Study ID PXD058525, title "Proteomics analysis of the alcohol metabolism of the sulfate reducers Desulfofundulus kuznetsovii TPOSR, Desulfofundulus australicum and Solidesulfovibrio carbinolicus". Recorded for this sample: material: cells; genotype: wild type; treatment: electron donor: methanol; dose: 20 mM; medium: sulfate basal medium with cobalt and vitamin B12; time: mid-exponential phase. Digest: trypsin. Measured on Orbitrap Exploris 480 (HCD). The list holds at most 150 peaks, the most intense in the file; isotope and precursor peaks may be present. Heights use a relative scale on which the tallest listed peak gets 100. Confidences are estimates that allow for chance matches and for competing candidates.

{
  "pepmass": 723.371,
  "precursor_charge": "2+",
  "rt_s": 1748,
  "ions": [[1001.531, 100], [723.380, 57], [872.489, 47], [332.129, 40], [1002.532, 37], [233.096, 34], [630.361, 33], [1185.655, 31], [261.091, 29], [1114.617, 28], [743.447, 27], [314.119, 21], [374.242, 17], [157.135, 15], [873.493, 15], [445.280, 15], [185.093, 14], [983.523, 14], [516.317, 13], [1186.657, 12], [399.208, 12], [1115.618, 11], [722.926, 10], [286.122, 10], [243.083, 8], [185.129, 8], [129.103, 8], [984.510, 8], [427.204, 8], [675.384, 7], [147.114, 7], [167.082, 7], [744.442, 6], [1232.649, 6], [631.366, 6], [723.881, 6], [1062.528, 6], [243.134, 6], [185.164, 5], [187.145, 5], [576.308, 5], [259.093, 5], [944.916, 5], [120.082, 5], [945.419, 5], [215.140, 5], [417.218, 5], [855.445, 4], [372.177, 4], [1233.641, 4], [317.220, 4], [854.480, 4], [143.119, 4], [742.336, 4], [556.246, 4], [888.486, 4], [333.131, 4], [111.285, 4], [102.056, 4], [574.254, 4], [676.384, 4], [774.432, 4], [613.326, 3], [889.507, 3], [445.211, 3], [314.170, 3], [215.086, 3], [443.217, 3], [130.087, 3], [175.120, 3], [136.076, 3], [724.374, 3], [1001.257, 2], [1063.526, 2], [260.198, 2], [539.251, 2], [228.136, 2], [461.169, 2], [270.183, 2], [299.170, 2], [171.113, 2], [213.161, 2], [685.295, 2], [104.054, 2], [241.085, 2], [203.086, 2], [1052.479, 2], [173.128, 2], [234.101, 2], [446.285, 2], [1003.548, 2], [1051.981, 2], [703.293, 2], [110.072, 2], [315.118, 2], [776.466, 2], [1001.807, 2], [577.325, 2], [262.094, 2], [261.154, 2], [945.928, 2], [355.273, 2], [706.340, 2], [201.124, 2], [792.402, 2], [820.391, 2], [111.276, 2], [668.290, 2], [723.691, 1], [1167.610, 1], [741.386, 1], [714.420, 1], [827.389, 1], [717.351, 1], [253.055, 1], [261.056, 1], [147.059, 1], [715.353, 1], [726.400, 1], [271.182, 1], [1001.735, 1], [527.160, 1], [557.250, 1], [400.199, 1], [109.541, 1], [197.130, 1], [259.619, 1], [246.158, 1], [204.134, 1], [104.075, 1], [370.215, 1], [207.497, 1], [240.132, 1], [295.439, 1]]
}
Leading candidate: EMAIEEINAAGGIK
Posterior probability: 0.99
Monoisotopic mass: 1444.7232 Da; Explained intensity: 70%; Bond coverage: 12 of 13; From protein: ABC transporter substrate-binding protein (C3Y92_10905, A0A4P6HKE9); Measured neutral mass: 1444.727 Da; Order taken from the database: E1-M2
Peak annotations: 1001.531 -> y10+ | 872.489 -> y9+ | 332.129 -> b3+ | 1002.532 -> y10+ iso1 | 233.096 -> a2+ | 630.361 -> y7+ | 1185.655 -> y12+ | 261.091 -> b2+ | 1114.617 -> y11+ | 743.447 -> y8+ | 314.119 -> b3-H2O+ | 374.242 -> y4+ | 157.135 -> internal AI-CO | 873.493 -> y9+ iso1 | 445.280 -> y5+ | 983.523 -> y10-H2O+ | 516.317 -> y6+ | 1186.657 -> y12+ iso1 | 1115.618 -> y11+ iso1 | 243.083 -> b2-H2O+ | 185.129 -> internal AI | 129.103 -> y1-H2O+ | 984.510 -> y10-NH3+ | 427.204 -> b4-H2O+ | 147.114 -> y1+ | 631.366 -> y7+ iso1 | 243.134 -> internal IE | 259.093 -> internal EE | 215.140 -> internal IE-CO | 417.218 -> a4+ | 372.177 -> internal IEE | 317.220 -> y3+ | 854.480 -> y9-H2O+ | 143.119 -> internal GI-CO | 556.246 -> b5-H2O+ | 333.131 -> b3+ iso1 | 102.056 -> a1+ | 574.254 -> b5+ | 445.211 -> b4+ | 314.170 -> internal AIE | 443.217 -> internal AIEE | 130.087 -> y1-NH3+ | 260.198 -> y2+ | 228.136 -> internal IN | 171.113 -> internal GI | 685.295 -> b6-H2O+ | 104.054 -> immonium M | 241.085 -> internal EE-H2O | 203.086 -> internal MA | 234.101 -> a2+ iso1 | 446.285 -> y5+ iso1 | 703.293 -> b6+ | 262.094 -> b2+ iso1 | 557.250 -> b5-H2O+ iso1